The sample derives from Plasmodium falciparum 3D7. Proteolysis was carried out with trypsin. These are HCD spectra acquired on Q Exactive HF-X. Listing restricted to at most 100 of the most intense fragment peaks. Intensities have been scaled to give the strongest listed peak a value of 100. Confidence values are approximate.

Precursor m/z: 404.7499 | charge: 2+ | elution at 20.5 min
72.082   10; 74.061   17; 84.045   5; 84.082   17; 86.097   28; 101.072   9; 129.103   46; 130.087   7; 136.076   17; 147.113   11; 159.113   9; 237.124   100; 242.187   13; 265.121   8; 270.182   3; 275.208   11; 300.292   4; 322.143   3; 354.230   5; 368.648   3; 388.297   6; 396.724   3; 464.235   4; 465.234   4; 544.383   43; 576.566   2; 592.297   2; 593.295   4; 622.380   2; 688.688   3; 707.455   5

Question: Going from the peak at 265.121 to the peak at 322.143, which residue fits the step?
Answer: A residue mass of 57.021, that of glycine (G), matches the observed gap of 57.022.

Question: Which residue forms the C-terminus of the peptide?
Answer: Lysine, symbol K.

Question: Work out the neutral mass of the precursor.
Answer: 807.485 Da, which is the difference m/z − 1.00728 multiplied by 2.

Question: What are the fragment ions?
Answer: 147.113 is y1 | 275.208 is y2 | 388.297 is y3 | 544.383 is y5 | 707.455 is y6 | 354.230 is y6(2+) | 265.121 is b2 | 322.143 is b3 | 129.103 is y1-H2O | 130.087 is y1-NH3 | 74.061 is a1 | 237.124 is a2 | 242.187 is internal-IK | 270.182 is internal-GVI | 72.082 is immonium V | 84.082 is immonium K-NH3 | 86.097 is immonium L/I | 136.076 is immonium Y

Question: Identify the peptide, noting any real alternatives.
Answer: TYGVIKK (very high, 99%)

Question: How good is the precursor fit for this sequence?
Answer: The error is -0.2 ppm relative to the theoretical m/z of 404.7500.

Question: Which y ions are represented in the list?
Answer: y1, y2, y3, y5 and y6.

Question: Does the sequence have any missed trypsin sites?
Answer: Total missed: 1 (after K6).